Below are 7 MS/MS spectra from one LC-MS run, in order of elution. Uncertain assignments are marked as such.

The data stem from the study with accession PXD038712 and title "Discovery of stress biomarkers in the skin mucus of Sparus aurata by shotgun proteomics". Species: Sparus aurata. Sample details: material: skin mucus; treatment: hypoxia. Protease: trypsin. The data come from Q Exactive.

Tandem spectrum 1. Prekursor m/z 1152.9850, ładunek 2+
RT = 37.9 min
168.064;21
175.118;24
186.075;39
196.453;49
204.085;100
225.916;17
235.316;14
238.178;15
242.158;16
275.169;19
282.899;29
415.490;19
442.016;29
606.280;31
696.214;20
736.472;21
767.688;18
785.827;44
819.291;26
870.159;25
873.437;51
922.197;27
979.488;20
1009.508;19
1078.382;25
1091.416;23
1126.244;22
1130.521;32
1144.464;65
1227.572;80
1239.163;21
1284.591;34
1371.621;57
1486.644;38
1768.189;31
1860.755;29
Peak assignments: 175.118 is y1 +R | 606.280 is y5 | 873.437 is y8 +GPI | 1130.521 is y10 +PC[+57.0215] | 1227.572 is y11 +P | 1284.591 is y12 +G | 1371.621 is y13 +S | 1486.644 is y14 +D | 819.291 is b7 | 1078.382 is b10 +DSG | 1144.464 is prec-17^2
Proposed sequence: DSDKEDEDSGPPC[+57.0215]GPISTNER
ID confidence: very likely
Molecular formula: C90H141N27O42S; Mass error: +4.6 ppm

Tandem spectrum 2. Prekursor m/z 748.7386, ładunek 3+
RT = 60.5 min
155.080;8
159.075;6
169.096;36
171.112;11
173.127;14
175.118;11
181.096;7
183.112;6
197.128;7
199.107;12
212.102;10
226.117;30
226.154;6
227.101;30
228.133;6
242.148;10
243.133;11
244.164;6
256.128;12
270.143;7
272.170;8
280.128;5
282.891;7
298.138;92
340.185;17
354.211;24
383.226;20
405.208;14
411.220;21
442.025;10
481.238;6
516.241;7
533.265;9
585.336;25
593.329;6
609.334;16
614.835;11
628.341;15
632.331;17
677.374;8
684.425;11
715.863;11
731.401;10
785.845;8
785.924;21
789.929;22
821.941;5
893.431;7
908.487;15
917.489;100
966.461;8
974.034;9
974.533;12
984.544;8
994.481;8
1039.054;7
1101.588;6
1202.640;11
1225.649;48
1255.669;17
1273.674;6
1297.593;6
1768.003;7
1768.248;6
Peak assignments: 405.208 is y4 | 533.265 is y5 +Q | 632.331 is y6 +V | 731.401 is y7 +V | 984.544 is y10 +GPV | 1225.649 is y13 +PGS | 677.374 is y14^2 +K | 789.929 is y16^2 +PQ | 917.489 is y19^2 +PGT | 974.034 is y20^2 +L | 169.096 is b2 +AP | 298.138 is b3 +E | 411.220 is b4 +L | 516.241 is y5-17 | 908.487 is y19-18^2 | 280.128 is b3-18 | 270.143 is a3 | 383.226 is a4 | 155.080 is internal-PG | 159.075 is internal-GT | 181.096 is internal-TP-18 | 197.128 is internal-PV | 199.107 is internal-TP | 226.117 is internal-PQ | 226.154 is internal-KP | 227.101 is internal-PE | 243.133 is internal-EL | 256.128 is internal-PGT | 340.185 is internal-PEL | 354.211 is internal-PQK | 481.238 is internal-PGTPQ | 609.334 is internal-PGTPQK | 974.533 is y20^2 iso1
Proposed sequence: APELPGTPQKPGSGPVVVQGSNK
ID confidence: near certain
Molecular formula: C98H162N28O32; Mass error: +1.3 ppm
Apparently also in the isolation window: AVGTADSAPTVATESTAKPPPFK, charge 3, m/z 748.39; its peaks: 171.112 is b2 | 228.133 is b3 | 585.336 is y5 | 1101.588 is y10 | 1202.640 is y11 | 1273.674 is y12

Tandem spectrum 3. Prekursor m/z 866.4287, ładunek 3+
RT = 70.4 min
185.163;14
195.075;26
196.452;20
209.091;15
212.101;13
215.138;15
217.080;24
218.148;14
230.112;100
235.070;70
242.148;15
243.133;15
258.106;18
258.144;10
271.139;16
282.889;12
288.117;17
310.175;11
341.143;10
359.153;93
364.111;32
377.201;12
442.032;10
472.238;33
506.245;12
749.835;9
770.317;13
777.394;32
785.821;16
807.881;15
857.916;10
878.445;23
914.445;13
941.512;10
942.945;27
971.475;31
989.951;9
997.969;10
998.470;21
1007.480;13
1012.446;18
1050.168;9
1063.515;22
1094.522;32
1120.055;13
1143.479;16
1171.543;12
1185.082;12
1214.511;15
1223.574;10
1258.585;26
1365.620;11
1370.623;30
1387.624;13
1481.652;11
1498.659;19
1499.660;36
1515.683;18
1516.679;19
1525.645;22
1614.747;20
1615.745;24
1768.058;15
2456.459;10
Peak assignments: 377.201 is y3 +TEK | 506.245 is y4 +E | 777.394 is y7 +GTI | 914.445 is y8 +H | 971.475 is y9 +G | 1171.543 is y11 +AE | 1258.585 is y12 +S | 1387.624 is y13 +E | 1515.683 is y14 +Q | 1614.747 is y15 +V | 807.881 is y15^2 | 942.945 is y18^2 +GNV | 1063.515 is y20^2 +LQ | 1120.055 is y21^2 +I | 230.112 is b2 +TQ | 359.153 is b3 +E | 472.238 is b4 +I | 258.144 is y2-18 | 1498.659 is y14-17 | 749.835 is y14-17^2 | 997.969 is y19-18^2 | 998.470 is y19-17^2 | 212.101 is b2-18 | 341.143 is b3-18 | 215.138 is internal-TI | 217.080 is internal-ES | 242.148 is internal-LQ | 243.133 is internal-EI | 258.106 is internal-QE | 271.139 is internal-GNV | 288.117 is internal-ESA | 1516.679 is y14 iso1 | 1615.745 is y15 iso1
Proposed sequence: TQEILQGNVVQESAEGHGTIETEK
ID confidence: near certain
Molecular formula: C108H177N31O43; Mass error: +1.0 ppm

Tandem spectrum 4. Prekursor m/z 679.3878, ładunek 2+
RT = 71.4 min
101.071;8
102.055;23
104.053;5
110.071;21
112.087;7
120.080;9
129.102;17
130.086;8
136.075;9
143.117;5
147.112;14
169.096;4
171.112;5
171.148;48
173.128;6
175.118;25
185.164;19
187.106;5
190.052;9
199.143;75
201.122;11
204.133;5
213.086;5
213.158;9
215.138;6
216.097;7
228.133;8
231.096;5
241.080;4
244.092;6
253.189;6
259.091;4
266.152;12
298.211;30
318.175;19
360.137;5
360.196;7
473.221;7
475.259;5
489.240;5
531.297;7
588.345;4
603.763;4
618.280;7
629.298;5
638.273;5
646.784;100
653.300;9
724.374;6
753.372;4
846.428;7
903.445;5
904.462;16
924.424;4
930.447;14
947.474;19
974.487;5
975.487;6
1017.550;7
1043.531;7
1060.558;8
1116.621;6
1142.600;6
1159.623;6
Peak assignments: 175.118 is y1 +R | 201.122 is b2 +TV | 753.372 is b7-18 | 173.128 is a2 | 101.071 is immonium Q | 102.055 is immonium E | 112.087 is immonium R-17
Proposed sequence: TVLQEEAVSLLR
ID confidence: toss-up

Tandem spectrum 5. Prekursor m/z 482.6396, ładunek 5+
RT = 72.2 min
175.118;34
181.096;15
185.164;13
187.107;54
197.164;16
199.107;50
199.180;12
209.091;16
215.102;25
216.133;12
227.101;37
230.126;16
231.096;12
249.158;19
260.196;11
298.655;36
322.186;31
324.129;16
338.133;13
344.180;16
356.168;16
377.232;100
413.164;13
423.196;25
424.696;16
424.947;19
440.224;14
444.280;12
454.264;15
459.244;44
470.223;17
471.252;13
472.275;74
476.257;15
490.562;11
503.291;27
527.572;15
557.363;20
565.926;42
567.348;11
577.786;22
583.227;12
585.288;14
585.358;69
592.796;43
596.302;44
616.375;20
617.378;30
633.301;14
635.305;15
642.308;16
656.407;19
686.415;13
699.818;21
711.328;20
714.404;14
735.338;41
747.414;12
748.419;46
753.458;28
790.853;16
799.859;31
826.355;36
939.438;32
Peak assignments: 175.118 is y1 +R | 322.186 is y2 +F | 459.244 is y3 +H | 230.126 is y3^2 | 596.302 is y4 +H | 298.655 is y4^2 | 711.328 is y5 +D | 356.168 is y5^2 | 826.355 is y6 +D | 939.438 is y7 +L | 470.223 is y7^2 | 577.786 is y9^2 +SK | 642.308 is y10^2 +E | 699.818 is y11^2 +D | 735.338 is y12^2 +A | 490.562 is y12^3 | 799.859 is y13^2 +E | 565.926 is y14^3 +P | 472.275 is b4 | 585.358 is b5 +I | 714.404 is b6 +E | 633.301 is y10-18^2 | 790.853 is y13-18^2 | 454.264 is b4-18 | 567.348 is b5-18 | 444.280 is a4 | 557.363 is a5 | 199.107 is internal-EP-28 | 209.091 is internal-EP-18 | 216.133 is internal-SK | 227.101 is internal-EP | 231.096 is internal-TE | 344.180 is internal-TEL | 413.164 is internal-PEAD
Proposed sequence: KTELIEPEADESKLDDHHFR
ID confidence: near certain
Molecular formula: C104H161N29O37; Mass error: +0.3 ppm

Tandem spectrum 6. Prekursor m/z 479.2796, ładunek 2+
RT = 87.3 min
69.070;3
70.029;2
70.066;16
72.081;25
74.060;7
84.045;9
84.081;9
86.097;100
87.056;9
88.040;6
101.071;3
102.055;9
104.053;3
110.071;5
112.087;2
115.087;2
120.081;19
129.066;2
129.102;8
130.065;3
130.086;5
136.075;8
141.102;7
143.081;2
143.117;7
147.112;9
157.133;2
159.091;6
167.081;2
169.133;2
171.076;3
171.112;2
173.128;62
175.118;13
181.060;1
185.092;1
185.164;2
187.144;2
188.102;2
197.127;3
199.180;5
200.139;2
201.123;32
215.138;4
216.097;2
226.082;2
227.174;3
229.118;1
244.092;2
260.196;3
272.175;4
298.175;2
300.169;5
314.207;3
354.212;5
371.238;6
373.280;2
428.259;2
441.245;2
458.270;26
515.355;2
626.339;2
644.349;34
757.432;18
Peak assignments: 175.118 is y1 +R | 371.238 is y3 +PV | 458.270 is y4 +S | 644.349 is y5 +W | 757.432 is y6 +I | 201.123 is b2 +SI | 314.207 is b3 +I | 354.212 is y3-17 | 441.245 is y4-17 | 626.339 is y5-18 | 173.128 is a2 | 167.081 is internal-SP-18 | 169.133 is internal-PV-28 | 185.092 is internal-SP | 197.127 is internal-PV | 199.180 is internal-II-28 | 227.174 is internal-II | 272.175 is internal-IW-28 | 300.169 is internal-IW | 70.066 is immonium P | 72.081 is immonium V | 86.097 is immonium L/I | 112.087 is immonium R-17 | 159.091 is immonium W
Proposed sequence: SIIWSPVR
ID confidence: near certain
Molecular formula: C45H72N12O11; Mass error: +0.3 ppm

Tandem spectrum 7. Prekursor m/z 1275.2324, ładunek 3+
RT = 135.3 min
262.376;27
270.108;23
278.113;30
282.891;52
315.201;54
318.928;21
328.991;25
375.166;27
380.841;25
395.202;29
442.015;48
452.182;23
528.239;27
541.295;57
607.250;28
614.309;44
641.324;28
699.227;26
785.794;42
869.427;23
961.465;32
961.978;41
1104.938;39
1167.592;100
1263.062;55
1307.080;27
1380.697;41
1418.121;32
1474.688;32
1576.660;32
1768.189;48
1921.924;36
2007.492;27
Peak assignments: 528.239 is y4 | 641.324 is y5 +L | 869.427 is y7 +EV | 1167.592 is y10 +GLQ | 1380.697 is y12 +NV | 1921.924 is y17 | 961.465 is y17^2 | 1263.062 is y23^2 | 375.166 is b3 +C[+57.0215]IT | 395.202 is y3-18 | 607.250 is b5-18 | 270.108 is internal-PGD
Proposed sequence: C[+57.0215]ITSYWDQSASPGDSSC[+57.0215]PQC[+57.0215]GVNVGLQEVLDEHK
ID confidence: toss-up